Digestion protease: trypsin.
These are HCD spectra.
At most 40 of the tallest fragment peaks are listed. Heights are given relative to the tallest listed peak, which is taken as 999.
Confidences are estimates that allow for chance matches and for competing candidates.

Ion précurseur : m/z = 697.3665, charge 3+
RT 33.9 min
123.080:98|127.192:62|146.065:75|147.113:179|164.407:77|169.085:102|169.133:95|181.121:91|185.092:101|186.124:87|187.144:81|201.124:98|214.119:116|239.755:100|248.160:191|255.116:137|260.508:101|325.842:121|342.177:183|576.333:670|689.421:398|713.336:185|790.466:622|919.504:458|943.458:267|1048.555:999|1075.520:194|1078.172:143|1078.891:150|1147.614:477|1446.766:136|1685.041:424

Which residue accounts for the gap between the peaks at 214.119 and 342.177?
Observed difference: 128.058. Matching residue: glutamine (Q). Residue mass: 128.059.

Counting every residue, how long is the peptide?
Peptide length = 18 residues.

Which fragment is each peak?
y1 147.113, y2 248.160, y5 576.333, y6 689.421, y7 790.466, y8 919.504, y9 1048.555, y10 1147.614, b2 214.119, b3 342.177, b8 943.458, b6-NH3 713.336, a2 186.124, int(LS) 201.124

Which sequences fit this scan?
{"VNQWTTNVVEQ[Deamidated]TLSQLTK": 0.99}

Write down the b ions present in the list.
b2, b3 and b8.

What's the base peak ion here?
You are looking at y9 at m/z 1048.555, which corresponds to the last 9 residues (EQTLSQLTK), charge 1+.

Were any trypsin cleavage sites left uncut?
No, none.